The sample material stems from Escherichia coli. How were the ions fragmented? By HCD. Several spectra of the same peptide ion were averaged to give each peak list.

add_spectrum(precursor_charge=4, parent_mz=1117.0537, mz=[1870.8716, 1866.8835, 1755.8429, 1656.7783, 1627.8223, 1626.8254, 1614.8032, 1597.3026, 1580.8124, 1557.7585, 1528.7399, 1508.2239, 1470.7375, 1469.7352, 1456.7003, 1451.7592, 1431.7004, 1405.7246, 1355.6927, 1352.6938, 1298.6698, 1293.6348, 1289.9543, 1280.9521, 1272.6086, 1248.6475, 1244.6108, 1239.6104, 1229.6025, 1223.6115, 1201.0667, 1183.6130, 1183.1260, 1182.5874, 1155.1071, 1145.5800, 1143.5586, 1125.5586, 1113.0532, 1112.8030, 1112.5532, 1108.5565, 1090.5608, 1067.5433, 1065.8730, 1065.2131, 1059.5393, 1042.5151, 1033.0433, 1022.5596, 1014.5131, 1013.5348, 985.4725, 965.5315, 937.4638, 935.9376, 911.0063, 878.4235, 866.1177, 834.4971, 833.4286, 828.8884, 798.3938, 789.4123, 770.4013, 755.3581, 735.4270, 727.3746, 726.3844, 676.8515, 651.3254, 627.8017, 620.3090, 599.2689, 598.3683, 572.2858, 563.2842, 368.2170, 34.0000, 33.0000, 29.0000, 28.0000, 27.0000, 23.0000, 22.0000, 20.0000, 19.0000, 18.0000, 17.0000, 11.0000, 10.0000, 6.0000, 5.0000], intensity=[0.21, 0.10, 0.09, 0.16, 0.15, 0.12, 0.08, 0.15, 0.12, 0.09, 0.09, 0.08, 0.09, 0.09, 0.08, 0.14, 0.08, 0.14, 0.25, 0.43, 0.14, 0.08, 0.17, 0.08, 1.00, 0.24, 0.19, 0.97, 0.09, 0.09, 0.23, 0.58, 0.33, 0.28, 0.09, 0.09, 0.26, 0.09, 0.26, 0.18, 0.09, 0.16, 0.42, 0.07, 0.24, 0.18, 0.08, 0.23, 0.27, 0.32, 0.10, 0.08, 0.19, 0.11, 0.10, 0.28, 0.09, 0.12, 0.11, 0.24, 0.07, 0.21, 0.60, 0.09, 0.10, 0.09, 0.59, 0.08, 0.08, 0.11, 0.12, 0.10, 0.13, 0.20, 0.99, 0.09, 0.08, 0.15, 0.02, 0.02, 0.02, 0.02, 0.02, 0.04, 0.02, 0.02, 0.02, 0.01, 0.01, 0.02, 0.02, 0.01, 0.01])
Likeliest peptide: FRPSYFPFTEPSAEVDVMGKN[+0.9840]GKWLEVLGC[+57.0215]GMVHPNVLR (99%)
PTMs: deamidation on N21 and carbamidomethylation on C30
Bonds covered: 25 of 38
Stretches of unproven order: F1-Y5, P7-F8, P11-S12, G19-K20, G22-K23, W24-L25, P35-R39
Assignments: 368.2170 [y6++], 563.2842 [b9-H2O++], 572.2858 [b9++], 598.3683 [y5], 599.2689 [int(PSAEVD)], 620.3090 [y11++], 627.8017 [b10-H2O++], 651.3254 [b5], 676.8515 [y12++], 726.3844 [y13++], 727.3746 [y19+++], 735.4270 [y6], 755.3581 [b13-H2O++], 770.4013 [a6], 798.3938 [b6], 828.8884 [b14++], 834.4971 [y7], 878.4235 [b15++], 935.9376 [b16++], 965.5315 [y8], 985.4725 [b17++], 1014.5131 [a8], 1022.5596 [y9], 1033.0433 [y18++], 1042.5151 [b8], 1065.2131 [y29+++], 1090.5608 [y19++], 1112.5532 [precursor-H2O++++], 1112.8030 [precursor-NH3++++], 1113.0532 [precursor-NH3++++ iso1], 1125.5586 [b9-H2O], 1143.5586 [b9], 1182.5874 [y10], 1183.1260 [y21++], 1183.6130 [y21++ iso1], 1201.0667 [b21++], 1239.6104 [y11], 1244.6108 [a10], 1248.6475 [y22++], 1272.6086 [b10], 1289.9543 [b34+++], 1293.6348 [b23++], 1352.6938 [y12], 1355.6927 [y24++], 1451.7592 [y13], 1456.7003 [b12], 1469.7352 [y26++], 1580.8124 [y14], 1597.3026 [y29++], 1656.7783 [b14], 1755.8429 [b15], 1870.8716 [b16]